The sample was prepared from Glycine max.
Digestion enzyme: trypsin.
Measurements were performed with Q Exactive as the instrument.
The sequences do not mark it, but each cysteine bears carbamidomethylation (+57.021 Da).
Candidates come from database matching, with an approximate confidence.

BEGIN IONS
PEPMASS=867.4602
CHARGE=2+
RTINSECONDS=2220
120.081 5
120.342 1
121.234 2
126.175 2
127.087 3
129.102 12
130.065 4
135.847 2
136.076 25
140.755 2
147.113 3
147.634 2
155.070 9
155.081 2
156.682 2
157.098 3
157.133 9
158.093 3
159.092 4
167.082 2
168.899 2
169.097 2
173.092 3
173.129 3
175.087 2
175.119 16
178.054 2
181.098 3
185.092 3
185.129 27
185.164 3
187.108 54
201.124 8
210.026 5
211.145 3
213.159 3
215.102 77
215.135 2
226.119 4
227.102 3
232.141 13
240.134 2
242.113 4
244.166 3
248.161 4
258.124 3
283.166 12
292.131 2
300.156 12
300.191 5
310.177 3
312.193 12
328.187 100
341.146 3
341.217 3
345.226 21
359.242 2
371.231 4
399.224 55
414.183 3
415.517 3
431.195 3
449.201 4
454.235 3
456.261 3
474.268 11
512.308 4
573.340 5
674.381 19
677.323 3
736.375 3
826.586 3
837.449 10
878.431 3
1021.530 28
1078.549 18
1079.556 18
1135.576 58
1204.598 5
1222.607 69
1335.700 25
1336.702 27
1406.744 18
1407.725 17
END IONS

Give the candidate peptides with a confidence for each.
DVIALSGGPSYTVELGR
Probability: 99%
Runners-up: n/a

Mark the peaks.
127.087 is internal-GP-CO, 136.076 is Imm-Y, 155.081 is internal-GP, 157.098 is internal-PS-CO, 157.133 is internal-IA-CO, 158.093 is y1-NH3, 167.082 is internal-PS-H2O, 173.129 is internal-LS-CO, 175.119 is y1, 185.092 is internal-PS, 185.129 is internal-IA, 185.164 is internal-VI-CO, 187.108 is a2, 201.124 is internal-LS, 213.159 is internal-VI, 215.102 is b2, 232.141 is y2, 242.113 is internal-GPS, 300.156 is internal-ELG, 300.191 is a3, 310.177 is b3-H2O, 328.187 is b3, 345.226 is y3, 371.231 is a4, 399.224 is b4, 449.201 is internal-PSYT, 454.235 is y8-NH3++, 456.261 is y4-H2O, 474.268 is y4, 512.308 is b5, 573.340 is y5, 674.381 is y6, 837.449 is y7, 1021.530 is y9, 1078.549 is y10, 1079.556 is y10 M+1, 1135.576 is y11, 1204.598 is y12-H2O, 1222.607 is y12, 1335.700 is y13, 1336.702 is y13 M+1, 1406.744 is y14

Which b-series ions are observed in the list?
b2, b3, b4 and b5.

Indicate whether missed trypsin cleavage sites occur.
Missed sites: 0.

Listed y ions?
y1, y2, y3, y4, y5, y6, y7, y9, y10, y11, y12, y13 and y14.

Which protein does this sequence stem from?
Peroxidase (LOC100819937, I1MVN5), residues 136 to 152; number of other genes with the same peptide: 2.